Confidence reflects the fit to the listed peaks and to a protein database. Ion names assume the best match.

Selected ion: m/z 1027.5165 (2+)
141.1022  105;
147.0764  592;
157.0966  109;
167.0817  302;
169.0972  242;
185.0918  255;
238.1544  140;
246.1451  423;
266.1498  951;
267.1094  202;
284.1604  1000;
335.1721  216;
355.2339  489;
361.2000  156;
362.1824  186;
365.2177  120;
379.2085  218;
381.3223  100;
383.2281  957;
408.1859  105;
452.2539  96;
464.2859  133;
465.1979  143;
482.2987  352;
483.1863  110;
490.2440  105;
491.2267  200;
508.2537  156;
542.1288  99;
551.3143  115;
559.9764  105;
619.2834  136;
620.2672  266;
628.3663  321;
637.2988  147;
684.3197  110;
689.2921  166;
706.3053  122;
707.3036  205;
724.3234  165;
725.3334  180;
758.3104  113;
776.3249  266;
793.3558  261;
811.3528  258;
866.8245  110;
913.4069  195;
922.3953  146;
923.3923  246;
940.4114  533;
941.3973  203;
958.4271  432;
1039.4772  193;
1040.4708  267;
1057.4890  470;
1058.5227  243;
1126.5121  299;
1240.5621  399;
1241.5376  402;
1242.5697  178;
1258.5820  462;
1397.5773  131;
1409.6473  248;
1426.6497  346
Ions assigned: 284.1604 = internal PSV; 383.2281 = internal PSVV; 266.1498 = internal PAP; 147.0764 = y1; 940.4114 = b8-H2O; 1057.4890 = b9; 1258.5820 = b11; 958.4271 = b8; 246.1451 = y2; 1241.5376 = b11-NH3; 1240.5621 = b11-H2O; 482.2987 = internal PSVVV; 1426.6497 = b13; 628.3663 = y6; 167.0817 = internal PS-H2O; 1126.5121 = b10-H2O; 1040.4708 = b9-NH3; 620.2672 = b5-NH3; 793.3558 = b7-H2O; 811.3528 = b7; 185.0918 = internal PS; 1409.6473 = b13-NH3; 169.0972 = internal PA; 379.2085 = b3; 707.3036 = b6-NH3; 941.3973 = b8-NH3; 267.1094 = internal HE; 491.2267 = b4-NH3; 1039.4772 = b9-H2O; 362.1824 = b3-NH3; 724.3234 = b6; 361.2000 = b3-H2O; 508.2537 = b4; 637.2988 = b5; 619.2834 = b5-H2O; 706.3053 = b6-H2O; 551.3143 = internal PAPSVV; 483.1863 = internal HEES; 157.0966 = internal PS-CO; 141.1022 = internal PA-CO; 490.2440 = b4-H2O; 452.2539 = internal PAPSV
Candidate sequences:
1. QLHEESSFVSNPAPSVVVQ 0.99
Modifications: none
Elemental formula: C90H140N24O31
Error: +3.3 ppm
Bonds covered: 11 of 18
From protein: Woronin body major protein (MMYC01_210420, A0A175VPL2)
Order taken from the database: Q1-H3, S10-N11, P12-A13, P14-V17

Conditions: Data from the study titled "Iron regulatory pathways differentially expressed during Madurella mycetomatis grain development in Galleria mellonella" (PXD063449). The sample under study is from Madurella mycetomatis. Sample conditions: strain: MM55; material: mycelia; treatment: iron limitation; time: 7 days; medium: iron-deplete yeast nitrogen base with glucose and glutamine, pH 6.5; extract: SDS lysate, FASP tryptic digest. Proteolysis was carried out with trypsin. Data were collected with HCD fragmentation on Q Exactive.